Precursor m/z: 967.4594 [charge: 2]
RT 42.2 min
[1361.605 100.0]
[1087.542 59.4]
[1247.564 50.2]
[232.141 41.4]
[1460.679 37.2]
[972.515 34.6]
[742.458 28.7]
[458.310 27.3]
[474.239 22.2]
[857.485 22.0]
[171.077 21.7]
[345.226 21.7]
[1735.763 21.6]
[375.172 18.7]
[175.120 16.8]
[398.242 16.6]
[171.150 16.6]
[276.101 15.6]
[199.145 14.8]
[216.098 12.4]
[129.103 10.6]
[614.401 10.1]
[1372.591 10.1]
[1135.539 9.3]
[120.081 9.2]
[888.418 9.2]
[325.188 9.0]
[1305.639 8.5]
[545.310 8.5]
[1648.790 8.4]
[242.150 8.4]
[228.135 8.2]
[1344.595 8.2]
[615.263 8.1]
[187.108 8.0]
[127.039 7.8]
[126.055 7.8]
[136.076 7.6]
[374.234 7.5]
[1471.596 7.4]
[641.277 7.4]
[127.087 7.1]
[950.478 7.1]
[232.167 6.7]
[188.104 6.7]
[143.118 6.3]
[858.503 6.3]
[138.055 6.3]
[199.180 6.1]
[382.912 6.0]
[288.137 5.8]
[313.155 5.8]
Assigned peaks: 175.12 [y1 +R] | 232.14 [y2 +G] | 345.23 [y3 +L] | 458.31 [y4 +L] | 614.40 [y6 +GV] | 742.46 [y7 +Q] | 857.49 [y8 +D] | 972.52 [y9 +D] | 1087.54 [y10 +N[Deamidated]] | 1247.56 [y11 +C[Carbamidomethyl]] | 1361.61 [y12 +N] | 1460.68 [y13 +V] | 199.15 [b2 +VV] | 474.24 [b5 +SGM] | 1344.60 [y12-NH3] | 325.19 [b4-H2O] | 171.15 [a2] | 187.11 [VS internal] | 276.10 [SGM internal] | 288.14 [GMV internal] | 375.17 [VSGM internal] | 398.24 [QGVL internal]
Sequences that fit:
  VVSGMVNC[Carbamidomethyl]N[Deamidated]DDQGVLLGR, 99%
Modifications: carbamidomethylation on C8 and deamidation on N9
Monoisotopic mass: 1932.9033 Da
Error: +0.5 ppm
Share of listed intensity explained: 69%
Protein: Protein-glutamine gamma-glutamyltransferase 2 (TGM2, P21980)
Residues: 223-240
Observed mass: 1932.904 Da
Stretches of unproven order: S3-M5, G13-V14

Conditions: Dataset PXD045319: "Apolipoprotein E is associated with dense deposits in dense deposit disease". Origin (species): Homo sapiens. Sample details: material: laser-microdissected glomeruli (FFPE kidney biopsy). Protein cleavage by trypsin.